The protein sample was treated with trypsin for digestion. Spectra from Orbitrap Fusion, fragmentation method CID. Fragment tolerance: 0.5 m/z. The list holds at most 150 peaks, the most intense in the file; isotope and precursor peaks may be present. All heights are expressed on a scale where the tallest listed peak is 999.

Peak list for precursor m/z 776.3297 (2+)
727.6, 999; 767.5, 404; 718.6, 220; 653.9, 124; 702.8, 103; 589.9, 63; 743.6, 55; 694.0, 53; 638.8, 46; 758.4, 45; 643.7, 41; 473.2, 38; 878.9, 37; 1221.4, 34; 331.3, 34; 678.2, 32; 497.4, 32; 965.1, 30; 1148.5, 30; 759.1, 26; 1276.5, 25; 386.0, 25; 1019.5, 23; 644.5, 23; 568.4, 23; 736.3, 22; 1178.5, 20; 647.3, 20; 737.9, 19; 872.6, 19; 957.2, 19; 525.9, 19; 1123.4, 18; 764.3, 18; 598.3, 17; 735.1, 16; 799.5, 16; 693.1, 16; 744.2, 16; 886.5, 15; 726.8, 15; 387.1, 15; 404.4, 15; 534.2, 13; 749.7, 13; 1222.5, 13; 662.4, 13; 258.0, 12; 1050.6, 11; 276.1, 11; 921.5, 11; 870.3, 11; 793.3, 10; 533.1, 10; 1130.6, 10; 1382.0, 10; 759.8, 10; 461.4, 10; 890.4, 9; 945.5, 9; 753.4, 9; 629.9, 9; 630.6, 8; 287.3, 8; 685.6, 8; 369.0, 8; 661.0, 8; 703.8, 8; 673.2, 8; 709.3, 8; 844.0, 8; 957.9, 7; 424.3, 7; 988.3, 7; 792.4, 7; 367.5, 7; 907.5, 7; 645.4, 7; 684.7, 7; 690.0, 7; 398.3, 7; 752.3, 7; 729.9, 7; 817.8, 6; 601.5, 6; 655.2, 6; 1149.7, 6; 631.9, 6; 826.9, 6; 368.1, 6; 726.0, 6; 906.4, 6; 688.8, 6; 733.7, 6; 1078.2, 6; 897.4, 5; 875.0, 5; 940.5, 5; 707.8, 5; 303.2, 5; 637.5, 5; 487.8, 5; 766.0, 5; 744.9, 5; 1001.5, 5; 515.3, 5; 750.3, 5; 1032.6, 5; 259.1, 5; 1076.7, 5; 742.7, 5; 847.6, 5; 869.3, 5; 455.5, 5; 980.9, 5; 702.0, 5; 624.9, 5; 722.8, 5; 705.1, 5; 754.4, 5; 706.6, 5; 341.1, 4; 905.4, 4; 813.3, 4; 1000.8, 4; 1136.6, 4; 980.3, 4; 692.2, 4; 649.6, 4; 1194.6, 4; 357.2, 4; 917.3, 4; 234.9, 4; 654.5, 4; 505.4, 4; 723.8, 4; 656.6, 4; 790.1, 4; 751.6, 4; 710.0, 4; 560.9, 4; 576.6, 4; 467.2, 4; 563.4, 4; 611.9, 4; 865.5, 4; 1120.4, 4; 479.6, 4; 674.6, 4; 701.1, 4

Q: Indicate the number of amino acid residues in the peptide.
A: 11 amino acid residues.

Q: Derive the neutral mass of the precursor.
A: 1550.645 Da; that is (m/z − 1.00728) times 2.

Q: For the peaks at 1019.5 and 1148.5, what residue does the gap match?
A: With a residue mass of 129.0, glutamate (E) matches the gap of 129.0.

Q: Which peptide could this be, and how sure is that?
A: (+229.16)-TPS(+79.97)ASHEEQQE - 90% or (+229.16)-T(+79.97)PSASHEEQQE - 5%

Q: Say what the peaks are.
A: b1 = 331.3; y3-H2O = 386.0; b3-H3PO4 = 497.4; b4-H3PO4 = 568.4; b9-H3PO4²⁺ = 589.9; b9²⁺ = 638.8; b10-H3PO4²⁺ = 653.9; b10²⁺ = 702.8; precursor-H3PO4²⁺ = 727.6; b5-NH3 = 736.3; precursor-H2O²⁺ = 767.5; b7 = 1019.5; b8 = 1148.5; b9-H3PO4 = 1178.5; y10 = 1221.4; y10+i = 1222.5; b9 = 1276.5